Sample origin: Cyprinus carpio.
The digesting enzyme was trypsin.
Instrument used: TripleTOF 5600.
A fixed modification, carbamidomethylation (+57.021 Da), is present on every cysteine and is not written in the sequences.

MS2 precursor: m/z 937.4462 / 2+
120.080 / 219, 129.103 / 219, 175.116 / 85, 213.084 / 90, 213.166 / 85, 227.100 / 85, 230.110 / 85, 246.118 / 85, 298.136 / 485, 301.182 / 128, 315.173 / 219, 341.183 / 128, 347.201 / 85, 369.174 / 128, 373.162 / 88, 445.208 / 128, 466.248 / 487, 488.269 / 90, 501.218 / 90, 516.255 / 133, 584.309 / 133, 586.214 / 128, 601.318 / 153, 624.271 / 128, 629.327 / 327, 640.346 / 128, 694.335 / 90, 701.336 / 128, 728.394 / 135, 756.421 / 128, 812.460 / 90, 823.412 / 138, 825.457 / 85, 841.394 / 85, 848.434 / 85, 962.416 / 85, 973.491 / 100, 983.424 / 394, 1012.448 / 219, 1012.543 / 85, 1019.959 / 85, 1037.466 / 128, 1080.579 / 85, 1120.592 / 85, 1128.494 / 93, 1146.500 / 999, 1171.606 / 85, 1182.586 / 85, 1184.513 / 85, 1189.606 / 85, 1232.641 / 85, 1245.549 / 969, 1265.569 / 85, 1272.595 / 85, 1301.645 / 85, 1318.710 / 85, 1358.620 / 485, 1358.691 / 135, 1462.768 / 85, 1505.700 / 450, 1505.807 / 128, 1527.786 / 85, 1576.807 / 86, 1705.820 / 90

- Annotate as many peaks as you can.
  175.116: y1 +R, 466.248: y4 +SFG, 983.424: y8, 1146.500: y9 +Y, 1245.549: y10 +V, 1358.620: y11 +L, 1505.700: y12 +F, 1705.820: y14 +EA, 298.136: b3 +APE, 369.174: b4 +A, 516.255: b5 +F, 629.327: b6 +L, 728.394: b7 +V, 1128.494: y9-H2O, 341.183: a4, 227.100: internal PE, 445.208: internal PEAF, 120.080: imm. F

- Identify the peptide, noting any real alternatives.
  APEAFLVYCEIDSFGR (confidence 0.99)

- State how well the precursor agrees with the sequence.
  Calc. m/z 937.4431, error +3.3 ppm.

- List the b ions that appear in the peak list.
  b3, b4, b5, b6 and b7.

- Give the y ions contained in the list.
  y1, y4, y8, y9, y10, y11, y12 and y14.

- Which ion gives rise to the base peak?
  mz=1146.500; ion=y9; description=the last 9 residues (YCEIDSFGR), charge 1+